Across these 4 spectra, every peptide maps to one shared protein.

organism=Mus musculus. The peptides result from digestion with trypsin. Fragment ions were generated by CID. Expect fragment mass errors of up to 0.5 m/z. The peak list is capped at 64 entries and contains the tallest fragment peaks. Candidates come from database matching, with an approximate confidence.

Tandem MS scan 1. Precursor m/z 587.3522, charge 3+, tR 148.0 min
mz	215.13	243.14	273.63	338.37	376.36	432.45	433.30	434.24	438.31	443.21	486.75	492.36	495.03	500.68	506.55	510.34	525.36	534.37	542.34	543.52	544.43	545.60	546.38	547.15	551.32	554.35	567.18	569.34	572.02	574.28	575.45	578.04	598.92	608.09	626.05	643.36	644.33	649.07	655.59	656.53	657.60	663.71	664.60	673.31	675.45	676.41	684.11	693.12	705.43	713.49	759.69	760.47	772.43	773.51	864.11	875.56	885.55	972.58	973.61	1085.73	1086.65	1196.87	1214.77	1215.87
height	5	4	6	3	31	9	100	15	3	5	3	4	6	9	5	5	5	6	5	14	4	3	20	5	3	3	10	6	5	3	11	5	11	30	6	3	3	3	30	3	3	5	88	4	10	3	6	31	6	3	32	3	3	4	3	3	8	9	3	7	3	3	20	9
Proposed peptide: EIPGIYVLSLEIGK(+229.16) (confidence 99%)
Assignments: y2 = 433.30 | b12++ = 664.60 | y12++ = 759.69 | b13++ = 693.12 | y1 = 376.36 | b11++ = 608.09 | b12-H2O++ = 655.59 | y3 = 546.38 | b11 = 1214.77 | y2 isotope = 434.24 | b10++ = 543.52 | b11-H2O++ = 598.92 | y4 = 675.45 | b11 isotope = 1215.87 | b9 = 972.58 | b8 = 885.55 | b10 = 1085.73 | b10-H2O++ = 534.37 | y7++ = 495.03 | y9++ = 626.05 | b5 = 510.34 | a2 = 215.13 | b5-H2O = 492.36 | b6 = 673.31 | b2 = 243.14 | y4++ = 338.37 | b7 = 772.43 | y6++ = 438.31 | y4 isotope = 676.41 | y6 = 875.56 | b9 isotope = 973.61 | b10 isotope = 1086.65

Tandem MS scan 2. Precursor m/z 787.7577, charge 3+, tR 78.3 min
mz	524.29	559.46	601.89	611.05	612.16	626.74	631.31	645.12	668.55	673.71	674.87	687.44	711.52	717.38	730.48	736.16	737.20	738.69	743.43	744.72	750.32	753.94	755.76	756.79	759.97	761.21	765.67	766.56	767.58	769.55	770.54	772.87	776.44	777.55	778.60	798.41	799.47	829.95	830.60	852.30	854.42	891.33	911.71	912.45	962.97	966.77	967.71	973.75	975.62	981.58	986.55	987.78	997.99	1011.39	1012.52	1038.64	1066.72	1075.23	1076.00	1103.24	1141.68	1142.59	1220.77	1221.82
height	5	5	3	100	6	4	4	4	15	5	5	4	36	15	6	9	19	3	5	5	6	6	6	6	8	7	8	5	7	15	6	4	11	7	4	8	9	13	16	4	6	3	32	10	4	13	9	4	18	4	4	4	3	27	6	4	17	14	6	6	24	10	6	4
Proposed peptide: LVQAQYWHDPIK(+229.16)ESVYR (confidence 99%)
Assignments: y8++ = 611.05 | y12++ = 911.71 | y14++ = 1011.39 | b9 = 1141.68 | y10++ = 737.20 | y13++ = 975.62 | y15+++ = 717.38 | y9++ = 668.55 | y15++ = 1075.23 | y11++ = 829.95 | b9 isotope = 1142.59 | y8 = 1220.77 | y4 = 524.29 | b14++ = 962.97 | y8 isotope = 1221.82

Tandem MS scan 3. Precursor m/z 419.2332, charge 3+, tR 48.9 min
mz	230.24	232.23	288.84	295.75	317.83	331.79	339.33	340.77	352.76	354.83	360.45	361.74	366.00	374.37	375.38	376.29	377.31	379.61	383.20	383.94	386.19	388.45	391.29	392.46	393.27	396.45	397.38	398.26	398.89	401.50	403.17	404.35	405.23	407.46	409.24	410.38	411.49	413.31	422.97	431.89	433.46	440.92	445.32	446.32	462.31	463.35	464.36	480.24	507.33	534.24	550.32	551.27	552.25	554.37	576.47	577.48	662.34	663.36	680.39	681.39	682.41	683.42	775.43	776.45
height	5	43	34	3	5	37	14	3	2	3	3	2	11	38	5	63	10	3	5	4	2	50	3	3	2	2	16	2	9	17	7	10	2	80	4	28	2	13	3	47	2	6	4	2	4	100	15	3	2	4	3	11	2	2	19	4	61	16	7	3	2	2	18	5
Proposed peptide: EGDHLQISK(+229.16) (confidence 95%)
Assignments: y2 = 463.35 | y1 = 376.29 | b7-H2O++ = 388.45 | b8-H2O++ = 431.89 | y2++ = 232.23 | b6-H2O++ = 331.79 | y3++ = 288.84 | y3 = 576.47 | b7-H2O = 775.43 | b7++ = 397.38 | y2 isotope = 464.36 | precursor-H2O+++ = 413.31 | y1 isotope = 377.31 | b6 = 680.39 | b7-H2O isotope = 776.45 | y3 isotope = 577.48 | b6 isotope = 681.39 | y4++ = 352.76

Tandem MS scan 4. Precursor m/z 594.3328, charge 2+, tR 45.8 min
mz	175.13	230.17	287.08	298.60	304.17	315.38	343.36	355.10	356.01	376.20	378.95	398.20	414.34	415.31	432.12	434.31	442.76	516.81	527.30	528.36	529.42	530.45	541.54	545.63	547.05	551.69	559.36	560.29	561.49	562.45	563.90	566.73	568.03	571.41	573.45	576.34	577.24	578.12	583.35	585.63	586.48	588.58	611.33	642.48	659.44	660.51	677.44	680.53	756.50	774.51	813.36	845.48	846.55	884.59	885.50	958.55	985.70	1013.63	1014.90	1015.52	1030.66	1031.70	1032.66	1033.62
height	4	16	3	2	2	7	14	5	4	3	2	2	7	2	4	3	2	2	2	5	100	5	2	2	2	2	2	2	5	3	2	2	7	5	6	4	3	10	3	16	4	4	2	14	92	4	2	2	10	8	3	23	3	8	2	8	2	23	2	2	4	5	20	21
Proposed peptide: (+229.16)-LADINQER (confidence 99%)
Assignments: b3 = 529.42 | y5 = 659.44 | y7 = 845.48 | b7 = 1013.63 | precursor-H2O++ = 585.63 | b1 = 343.36 | b4 = 642.48 | b5 = 756.50 | y6 = 774.51 | b6 = 884.59 | a1 = 315.38 | b3 isotope = 530.45 | y4-H2O = 528.36 | y5 isotope = 660.51 | y1 = 175.13 | y7 isotope = 846.55 | y2 = 304.17 | b6 isotope = 885.50

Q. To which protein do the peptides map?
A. Palmitoyl-protein thioesterase 1 (Ppt1, O88531).

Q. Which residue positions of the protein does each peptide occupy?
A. EIPGIYVLSLEIGK (61-74), LVQAQYWHDPIKESVYR (180-196), LADINQER (202-209), EGDHLQISK (286-294).

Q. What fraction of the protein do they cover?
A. That is 48 of 306 residues, so 16%.